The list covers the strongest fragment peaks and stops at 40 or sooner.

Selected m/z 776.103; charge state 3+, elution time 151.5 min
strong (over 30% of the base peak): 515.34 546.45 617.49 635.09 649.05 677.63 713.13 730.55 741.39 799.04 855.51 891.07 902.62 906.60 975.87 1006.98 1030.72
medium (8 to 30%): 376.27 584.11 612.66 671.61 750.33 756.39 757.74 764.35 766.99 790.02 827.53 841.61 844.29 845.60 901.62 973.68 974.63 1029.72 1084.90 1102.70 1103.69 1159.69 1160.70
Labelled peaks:
ion	m/z
y1+	376.27
b3+	515.34
y3+	546.45
y4+	617.49
b10++	649.05
b11++	677.63
b12++	713.13
y5+	730.55
b13++	741.39
y13++	750.33
b5+	756.39
b14-H2O++	790.02
b14++	799.04
b6+	827.53
y6+	845.60
b15++	855.51
b16++	891.07
y7+	902.62
y16++	906.60
y8+	973.68
b7+	974.63
b18++	975.87
y9+	1030.72
b8+	1102.70
b8+ isotope	1103.69
b9+	1159.69
b9+ isotope	1160.70
Candidate: (tmt)-IGDLQAFQGHGAGN(deam)LAGLK(tmt)
ID confidence: very strong, 99%
PTMs: a TMT 6/10/11-plex tag on the N-terminus, deamidation on N14 and a TMT 6/10/11-plex tag on K19
Theoretical neutral mass: 2325.2847 Da
Matched intensity: 77%
Cleavages seen: 14 of 18
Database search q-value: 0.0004
Observed mass: 2325.287 Da

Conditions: The sample was taken from Homo sapiens. Experimental condition: run type: fraction series; strain: Jurkat; material: cells; health: T-cell acute lymphoblastic leukemia cell line; time: 4 hours; tmt channels: vehicle (DMSO) x3, ALV1 1 µM, ALV2 1 µM; fraction: 11. Enzymatic digestion was performed using trypsin. The peptide ions were fragmented by CID; the mass spectrometer was Orbitrap Fusion Lumos. MS2 resolution: low (0.5 m/z tolerance).